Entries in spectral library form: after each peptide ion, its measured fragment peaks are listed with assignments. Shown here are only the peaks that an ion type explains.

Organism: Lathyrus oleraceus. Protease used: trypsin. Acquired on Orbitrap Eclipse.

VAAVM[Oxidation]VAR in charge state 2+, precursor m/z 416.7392
143.117 940 a2
171.112 546 b2
175.118 346 y1
242.149 165 b3
246.155 64 y2
296.168 95 y5++
318.148 60 int. AVM[Oxidation]
345.224 156 y3
428.261 353 y4-CH4SO
492.259 401 y4
527.328 292 y5-CH4SO
591.327 206 y5
598.367 999 y6-CH4SO
662.365 436 y6
669.404 588 y7-CH4SO
733.402 261 y7
Estimated probability: 99%